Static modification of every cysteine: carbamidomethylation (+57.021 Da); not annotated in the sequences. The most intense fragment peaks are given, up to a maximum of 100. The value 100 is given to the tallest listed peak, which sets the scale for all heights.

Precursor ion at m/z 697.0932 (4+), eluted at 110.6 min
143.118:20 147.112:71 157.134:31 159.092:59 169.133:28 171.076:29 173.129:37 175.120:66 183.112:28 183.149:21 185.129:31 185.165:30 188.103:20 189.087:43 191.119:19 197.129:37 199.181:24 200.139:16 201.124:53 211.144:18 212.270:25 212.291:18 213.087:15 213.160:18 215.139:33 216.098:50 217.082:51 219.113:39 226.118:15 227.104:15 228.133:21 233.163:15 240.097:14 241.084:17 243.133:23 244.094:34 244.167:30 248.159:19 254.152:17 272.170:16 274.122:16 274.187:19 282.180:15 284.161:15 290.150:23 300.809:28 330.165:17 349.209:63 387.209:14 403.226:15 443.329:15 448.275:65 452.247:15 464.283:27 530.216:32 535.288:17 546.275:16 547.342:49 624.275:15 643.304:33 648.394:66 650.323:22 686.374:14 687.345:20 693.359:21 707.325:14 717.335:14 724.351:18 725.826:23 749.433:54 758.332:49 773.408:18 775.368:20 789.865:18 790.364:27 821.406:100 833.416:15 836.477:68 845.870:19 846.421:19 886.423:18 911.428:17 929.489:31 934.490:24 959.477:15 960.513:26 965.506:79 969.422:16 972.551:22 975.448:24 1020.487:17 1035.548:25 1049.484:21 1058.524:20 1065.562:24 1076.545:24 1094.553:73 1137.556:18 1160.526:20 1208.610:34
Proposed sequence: N(deam)REELDKYWSQQIEESTTVVTTK
Confidence in the match: high, 98%
Theoretical neutral mass: 2784.3454 Da | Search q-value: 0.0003 | Protein match: Keratin, type I cytoskeletal 18 (Krt18, Q5BJY9) | Protein's organism: Rattus norvegicus | Residues the ladder does not order: N1-E4, W9-Q11
Assigned peaks:
965.506: y9
1094.553: y10
147.112: y1
836.477: y8
648.394: y6
448.275: y4
349.209: y3
159.092: W immonium
749.433: y7
758.332: b6
547.342: y5
643.304: b5
530.216: b4
790.364: b12^2 13C
975.448: b15^2
1076.545: y10-H2O
725.826: b11^2
1049.484: b8
1160.526: b19-H2O^2
248.159: y2
846.421: b13^2
789.865: b12^2
886.423: b7

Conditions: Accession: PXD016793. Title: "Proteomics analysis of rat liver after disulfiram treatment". The sample originates from Rattus norvegicus. Sample details: strain: Sprague-Dawley; material: liver; treatment: disulfiram; dose: 100 mg/kg body weight; medium: standard diet; time: 12 weeks. Digestion protease: trypsin. Instrument used: Q Exactive. Fragmentation used: HCD.